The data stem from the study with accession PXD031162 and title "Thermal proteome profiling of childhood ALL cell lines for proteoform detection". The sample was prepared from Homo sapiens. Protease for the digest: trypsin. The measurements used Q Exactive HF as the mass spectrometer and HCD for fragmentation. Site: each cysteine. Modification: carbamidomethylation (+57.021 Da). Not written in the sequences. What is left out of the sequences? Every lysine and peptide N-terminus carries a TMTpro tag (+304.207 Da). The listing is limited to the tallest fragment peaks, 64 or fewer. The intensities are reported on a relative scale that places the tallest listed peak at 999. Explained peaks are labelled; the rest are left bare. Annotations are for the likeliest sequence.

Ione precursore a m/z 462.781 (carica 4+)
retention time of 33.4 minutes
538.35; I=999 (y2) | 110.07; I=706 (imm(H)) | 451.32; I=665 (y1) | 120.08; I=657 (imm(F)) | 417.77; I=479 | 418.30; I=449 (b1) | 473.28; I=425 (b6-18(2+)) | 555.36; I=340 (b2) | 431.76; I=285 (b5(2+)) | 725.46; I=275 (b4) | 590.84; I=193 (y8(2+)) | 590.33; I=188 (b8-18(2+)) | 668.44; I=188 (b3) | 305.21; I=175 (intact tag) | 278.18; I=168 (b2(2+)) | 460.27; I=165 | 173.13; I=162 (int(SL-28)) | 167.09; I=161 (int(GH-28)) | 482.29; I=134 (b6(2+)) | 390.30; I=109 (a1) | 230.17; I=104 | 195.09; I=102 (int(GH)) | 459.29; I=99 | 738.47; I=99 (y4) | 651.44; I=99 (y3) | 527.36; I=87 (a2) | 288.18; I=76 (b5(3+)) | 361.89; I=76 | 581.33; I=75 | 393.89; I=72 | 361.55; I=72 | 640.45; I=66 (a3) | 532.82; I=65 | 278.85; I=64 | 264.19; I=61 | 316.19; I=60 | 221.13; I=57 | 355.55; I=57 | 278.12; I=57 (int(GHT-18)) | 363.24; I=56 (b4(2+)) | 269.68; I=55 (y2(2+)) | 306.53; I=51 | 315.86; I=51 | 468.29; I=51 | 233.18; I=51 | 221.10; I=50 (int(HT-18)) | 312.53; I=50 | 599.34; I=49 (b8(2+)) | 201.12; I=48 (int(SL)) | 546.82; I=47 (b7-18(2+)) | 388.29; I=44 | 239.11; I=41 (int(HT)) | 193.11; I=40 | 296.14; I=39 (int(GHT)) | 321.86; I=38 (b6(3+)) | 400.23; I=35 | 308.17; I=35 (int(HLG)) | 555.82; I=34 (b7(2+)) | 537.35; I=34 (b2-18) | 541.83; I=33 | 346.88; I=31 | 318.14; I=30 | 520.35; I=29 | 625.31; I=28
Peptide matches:
  LHLGHTFSLSK | near certain
Monoisotopic mass: 1847.0914 Da
Backbone bonds with an ion: 10 of 10
Protein match: Leucine--tRNA ligase, cytoplasmic (LARS1, Q9P2J5)
Location: 59-69
Species: Homo sapiens
Order not shown by the fragments: none